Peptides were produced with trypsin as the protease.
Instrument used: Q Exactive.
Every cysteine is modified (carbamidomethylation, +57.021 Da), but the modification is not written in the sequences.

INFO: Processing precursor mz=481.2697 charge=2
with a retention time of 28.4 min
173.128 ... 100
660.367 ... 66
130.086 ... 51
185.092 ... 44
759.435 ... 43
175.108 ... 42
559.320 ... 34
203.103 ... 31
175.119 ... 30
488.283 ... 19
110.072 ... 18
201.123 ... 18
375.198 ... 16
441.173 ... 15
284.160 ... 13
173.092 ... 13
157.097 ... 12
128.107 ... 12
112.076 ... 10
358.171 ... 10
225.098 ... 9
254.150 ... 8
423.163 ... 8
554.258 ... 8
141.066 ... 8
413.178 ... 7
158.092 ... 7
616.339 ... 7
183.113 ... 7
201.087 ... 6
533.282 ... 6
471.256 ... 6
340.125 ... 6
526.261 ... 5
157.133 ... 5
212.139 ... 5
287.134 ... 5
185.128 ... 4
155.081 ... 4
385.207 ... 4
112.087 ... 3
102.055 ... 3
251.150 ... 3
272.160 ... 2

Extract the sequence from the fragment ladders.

The neutral mass calculated from the precursor m/z 481.2697 and charge 2+ is 960.525 Da.

y series, read from the C-terminus, beginning at water plus a proton (19.018):
y1 175.119: +156.101 = R
y3 375.198: +200.079 = a gap consistent with A + E
y4 488.283: +113.085 = L/I
y5 559.320: +71.037 = A
y6 660.367: +101.047 = T
y7 759.435: +99.068 = V
Remaining mass between the last y ion and MH+: 202.10 = a gap consistent with A + M, or T + T

So far the sequence reads {202.10}VTAL{200.079}R, with masses in place of the unread parts. L stands for leucine or isoleucine, which have the same mass.

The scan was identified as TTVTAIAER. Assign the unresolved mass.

202.10 = TT (calculated 202.095)
200.079 = AE (calculated 200.080)
The whole peptide comes to 960.524 Da, against 960.525 measured.

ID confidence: confident
Assignments: 173.128 int. TV-CO, 660.367 y6+, 185.092 b2-H2O+, 759.435 y7+, 175.108 a2+, 559.320 y5+, 203.103 b2+, 175.119 y1+, 488.283 y4+, 201.123 int. TV, 375.198 y3+, 284.160 b3-H2O+, 173.092 int. TA, 358.171 y3-NH3+, 254.150 int. VTA-H2O, 158.092 y1-NH3+, 183.113 int. TV-H2O, 201.087 int. AE, 471.256 y4-NH3+, 157.133 int. AI-CO, 287.134 y2-NH3+, 185.128 int. AI, 155.081 int. TA-H2O, 385.207 b4-H2O+, 112.087 imm R-NH3, 102.055 imm E, 272.160 int. VTA